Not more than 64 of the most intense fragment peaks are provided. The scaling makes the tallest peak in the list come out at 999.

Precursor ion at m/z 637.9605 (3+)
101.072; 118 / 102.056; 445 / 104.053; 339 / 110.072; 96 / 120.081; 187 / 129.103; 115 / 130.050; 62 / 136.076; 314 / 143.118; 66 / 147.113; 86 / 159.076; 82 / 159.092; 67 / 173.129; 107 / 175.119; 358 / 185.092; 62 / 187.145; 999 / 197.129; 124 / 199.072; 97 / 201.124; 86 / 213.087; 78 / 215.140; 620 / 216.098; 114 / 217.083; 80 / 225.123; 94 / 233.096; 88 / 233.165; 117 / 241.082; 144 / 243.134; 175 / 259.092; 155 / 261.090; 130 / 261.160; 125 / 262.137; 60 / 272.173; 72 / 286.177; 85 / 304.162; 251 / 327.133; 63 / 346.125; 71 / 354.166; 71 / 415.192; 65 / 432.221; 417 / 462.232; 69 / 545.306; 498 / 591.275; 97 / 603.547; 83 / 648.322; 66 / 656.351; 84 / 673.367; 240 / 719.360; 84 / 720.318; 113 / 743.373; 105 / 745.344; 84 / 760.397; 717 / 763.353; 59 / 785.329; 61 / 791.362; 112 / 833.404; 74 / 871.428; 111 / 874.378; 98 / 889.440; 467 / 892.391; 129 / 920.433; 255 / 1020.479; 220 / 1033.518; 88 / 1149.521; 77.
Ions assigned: 175.119 = y1 +R; 304.162 = y2 +E; 432.221 = y3 +Q; 545.306 = y4 +L; 673.367 = y5 +Q; 760.397 = y6 +S; 889.440 = y7 +E; 1020.479 = y8 +M; 1149.521 = y9 +E; 215.140 = b2 +TL; 286.177 = b3 +A; 763.353 = b8; 892.391 = b9 +E; 415.192 = y3-NH3; 743.373 = y6-NH3; 871.428 = y7-H2O; 197.129 = b2-H2O; 745.344 = b8-H2O; 874.378 = b9-H2O; 187.145 = a2; 159.076 = int(AS); 199.072 = int(SE-H2O); 216.098 = int(SQ); 217.083 = int(SE); 233.096 = int(EM-CO); 241.082 = int(EE-H2O); 259.092 = int(EE); 261.090 = int(EM); 346.125 = int(SEE); 101.072 = imm Q; 102.056 = imm E; 104.053 = imm M
Proposed peptide: TLASSSSEEMESQLQER (confidence 99%)
PTMs: none; Formula: C75H126N22O34S; Share of listed intensity explained: 70%; Source protein: E3 ubiquitin-protein ligase BRE1A (RNF20, Q5VTR2); Organism: Homo sapiens; Precursor neutral mass: 1910.860 Da; Residues whose order the peaks leave open: T1-L2, S4-E8

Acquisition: Source organism: Homo sapiens. Sample conditions: material: colorectal tissue, microdissected cells (FFPE); clinical group: adenoma. Fragmentation mode: HCD.